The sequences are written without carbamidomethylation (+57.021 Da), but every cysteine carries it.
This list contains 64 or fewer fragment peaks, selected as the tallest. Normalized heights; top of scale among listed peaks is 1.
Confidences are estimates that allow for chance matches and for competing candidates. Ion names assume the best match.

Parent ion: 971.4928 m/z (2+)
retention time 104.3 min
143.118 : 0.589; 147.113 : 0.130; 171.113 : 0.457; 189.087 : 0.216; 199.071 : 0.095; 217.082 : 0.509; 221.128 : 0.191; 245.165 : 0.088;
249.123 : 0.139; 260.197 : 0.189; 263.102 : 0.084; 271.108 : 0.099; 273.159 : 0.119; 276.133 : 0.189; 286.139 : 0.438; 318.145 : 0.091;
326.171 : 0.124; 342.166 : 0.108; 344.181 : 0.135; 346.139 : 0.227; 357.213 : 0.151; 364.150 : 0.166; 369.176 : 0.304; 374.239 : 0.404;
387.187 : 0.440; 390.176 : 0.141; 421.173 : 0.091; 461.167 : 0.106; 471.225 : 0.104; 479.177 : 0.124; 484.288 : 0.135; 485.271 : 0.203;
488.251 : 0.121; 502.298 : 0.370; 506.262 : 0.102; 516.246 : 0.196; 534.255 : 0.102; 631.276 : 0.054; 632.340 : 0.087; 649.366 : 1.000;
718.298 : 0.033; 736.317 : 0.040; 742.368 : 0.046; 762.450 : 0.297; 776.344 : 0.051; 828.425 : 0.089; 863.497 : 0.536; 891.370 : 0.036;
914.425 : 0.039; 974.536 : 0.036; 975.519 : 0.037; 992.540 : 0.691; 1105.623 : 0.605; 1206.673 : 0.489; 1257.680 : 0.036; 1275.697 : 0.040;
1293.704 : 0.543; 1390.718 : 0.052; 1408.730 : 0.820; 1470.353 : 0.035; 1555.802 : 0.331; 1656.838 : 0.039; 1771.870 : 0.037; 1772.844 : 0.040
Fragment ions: a2 = 143.118 | y1 = 147.113 | b2 = 171.113 | internal ST = 189.087 | internal DT-H2O = 199.071 | internal DT = 217.082 | internal TF-CO = 221.128 | internal TF = 249.123 | y2 = 260.197 | internal FD = 263.102 | internal FQ = 276.133 | b3 = 286.139 | internal TLE-H2O = 326.171 | internal TLE = 344.181 | internal DTF-H2O = 346.139 | y3-NH3 = 357.213 | internal DTF = 364.150 | b4-H2O = 369.176 | y3 = 374.239 | b4 = 387.187 | internal FQN = 390.176 | internal DTFD = 479.177 | y4-H2O = 484.288 | y4-NH3 = 485.271 | y4 = 502.298 | a5 = 506.262 | b5-H2O = 516.246 | b5 = 534.255 | b6-H2O = 631.276 | y5-NH3 = 632.340 | y5 = 649.366 | b7-H2O = 718.298 | b7 = 736.317 | y6 = 762.450 | y7 = 863.497 | y8-H2O = 974.536 | y8-NH3 = 975.519 | y8 = 992.540 | y9 = 1105.623 | y10 = 1206.673 | y11-H2O = 1275.697 | y11 = 1293.704 | y12-H2O = 1390.718 | y12 = 1408.730 | y13 = 1555.802 | y14 = 1656.838 | y15 = 1771.870
Putative peptide: GLDTFDSTLETIFQNLK
Chance of being right: 0.99
Molecular formula: C87H136N20O30; Precursor neutral mass: 1940.971 Da

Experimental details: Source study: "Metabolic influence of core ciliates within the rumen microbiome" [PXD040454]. Sample from Capra hircus. Recorded for this sample: material: rumen fluid. Proteins were cut into peptides with trypsin. Mass spectrometer: Q Exactive HF.